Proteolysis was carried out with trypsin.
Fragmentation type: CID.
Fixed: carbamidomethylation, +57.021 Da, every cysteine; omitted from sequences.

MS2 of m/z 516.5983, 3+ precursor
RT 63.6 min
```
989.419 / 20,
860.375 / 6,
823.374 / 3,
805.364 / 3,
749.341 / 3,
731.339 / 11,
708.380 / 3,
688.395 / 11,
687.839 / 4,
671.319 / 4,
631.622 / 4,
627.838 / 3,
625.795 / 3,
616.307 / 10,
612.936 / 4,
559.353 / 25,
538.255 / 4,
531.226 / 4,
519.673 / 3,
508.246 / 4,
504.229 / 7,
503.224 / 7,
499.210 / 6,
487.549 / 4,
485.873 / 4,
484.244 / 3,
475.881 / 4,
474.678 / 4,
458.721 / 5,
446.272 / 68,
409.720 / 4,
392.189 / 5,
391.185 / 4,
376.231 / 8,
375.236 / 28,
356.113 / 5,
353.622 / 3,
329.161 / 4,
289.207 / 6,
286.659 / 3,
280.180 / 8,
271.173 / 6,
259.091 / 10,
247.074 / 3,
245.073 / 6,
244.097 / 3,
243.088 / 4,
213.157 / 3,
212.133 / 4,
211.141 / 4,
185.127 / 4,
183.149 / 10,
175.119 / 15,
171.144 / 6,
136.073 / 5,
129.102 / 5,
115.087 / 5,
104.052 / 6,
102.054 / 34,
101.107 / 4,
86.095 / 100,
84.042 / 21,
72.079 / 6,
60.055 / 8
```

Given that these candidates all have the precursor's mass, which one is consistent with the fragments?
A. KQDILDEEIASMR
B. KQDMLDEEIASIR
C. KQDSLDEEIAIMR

Candidate B.

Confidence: 99%
Ion assignments: y1 175.119, y3 375.236, y4 446.272, y5 559.353, y5^2+ 280.180, y6 688.395, b4 503.224, b5 616.307, b6 731.339, b7 860.375, b8 989.419, y2-NH3 271.173, a1 101.107, int IA 185.127, int DE 245.073, int DM 247.074, int EE 259.091, imm(L/I) 86.095, imm(E) 102.054, imm(M) 104.052